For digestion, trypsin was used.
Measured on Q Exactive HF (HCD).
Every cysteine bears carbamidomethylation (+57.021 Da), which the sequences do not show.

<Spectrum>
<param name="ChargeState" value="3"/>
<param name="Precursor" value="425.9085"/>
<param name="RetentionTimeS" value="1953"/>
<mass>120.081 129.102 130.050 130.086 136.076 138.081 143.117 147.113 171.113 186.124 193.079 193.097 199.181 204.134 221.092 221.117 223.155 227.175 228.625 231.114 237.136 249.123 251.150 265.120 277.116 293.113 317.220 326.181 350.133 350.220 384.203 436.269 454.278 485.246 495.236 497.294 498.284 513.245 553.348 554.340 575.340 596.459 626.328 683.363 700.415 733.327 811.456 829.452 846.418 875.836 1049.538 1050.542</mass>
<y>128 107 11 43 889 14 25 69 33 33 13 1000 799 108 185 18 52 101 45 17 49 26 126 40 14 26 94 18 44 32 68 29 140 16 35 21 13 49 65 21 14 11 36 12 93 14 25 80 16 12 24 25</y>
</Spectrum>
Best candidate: IIGYEFVHLGK
How sure: confident, 99%
Modified residues: none
Elemental formula: C62H94N14O15
Precursor error: +1.1 ppm
Backbone bonds with an ion: 8 of 10
Neutral mass: 1274.704 Da
Peak labels: 147.113 is y1 | 204.134 is y2 | 317.220 is y3 | 454.278 is y4 | 553.348 is y5 | 700.415 is y6 | 829.452 is y7 | 1049.538 is y9 | 227.175 is b2 | 129.102 is y1-H2O | 130.086 is y1-NH3 | 186.124 is y2-H2O | 436.269 is y4-H2O | 811.456 is y7-H2O | 199.181 is a2 | 143.117 is internal-IG-CO | 171.113 is internal-IG | 193.097 is internal-GY-CO | 221.092 is internal-GY | 223.155 is internal-HL-CO | 237.136 is internal-VH | 249.123 is internal-EF-CO | 251.150 is internal-HL | 265.120 is internal-YE-CO | 277.116 is internal-EF | 293.113 is internal-YE | 350.133 is internal-GYE | 350.220 is internal-VHL | 384.203 is internal-FVH | 513.245 is internal-EFVH | 120.081 is F immonium | 136.076 is Y immonium | 1050.542 is y9 13C